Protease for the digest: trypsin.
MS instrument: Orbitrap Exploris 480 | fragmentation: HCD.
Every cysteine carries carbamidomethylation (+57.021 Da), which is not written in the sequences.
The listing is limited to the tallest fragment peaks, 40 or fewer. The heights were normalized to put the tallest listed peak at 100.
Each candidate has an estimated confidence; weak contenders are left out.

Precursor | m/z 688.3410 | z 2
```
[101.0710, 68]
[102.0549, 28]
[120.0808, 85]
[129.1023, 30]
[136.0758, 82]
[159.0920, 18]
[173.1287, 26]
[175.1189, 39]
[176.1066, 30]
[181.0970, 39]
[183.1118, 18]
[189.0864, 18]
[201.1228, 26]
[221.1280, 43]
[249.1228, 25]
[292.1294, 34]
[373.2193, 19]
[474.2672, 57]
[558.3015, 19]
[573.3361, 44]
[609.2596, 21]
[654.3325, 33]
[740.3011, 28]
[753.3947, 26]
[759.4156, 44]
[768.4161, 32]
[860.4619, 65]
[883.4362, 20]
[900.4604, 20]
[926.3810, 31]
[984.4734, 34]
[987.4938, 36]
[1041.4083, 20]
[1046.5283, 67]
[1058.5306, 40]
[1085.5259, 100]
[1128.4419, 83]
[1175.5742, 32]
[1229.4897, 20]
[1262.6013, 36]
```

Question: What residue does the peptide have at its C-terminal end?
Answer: Arginine, i.e. R.

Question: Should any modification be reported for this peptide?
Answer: No, there is none to report.

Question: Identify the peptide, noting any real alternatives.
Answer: LSEGETWVALDR
Match probability: 90%

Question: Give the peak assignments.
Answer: 1046.53: y9, 860.46: y7, 474.27: y4, 573.34: y5, 759.42: y6, 175.12: y1, 1262.60: y11, 1175.57: y10, 102.05: Imm-E, 201.12: b2, 173.13: a2, 159.09: Imm-W, 183.11: b2-H2O
Probably mixed in: YQTTDFFTPTR, 2+, precursor 688.82. Ions: 292.13: b2, 373.22: y3, 883.44: y7, 984.47: y8, 1085.53: y9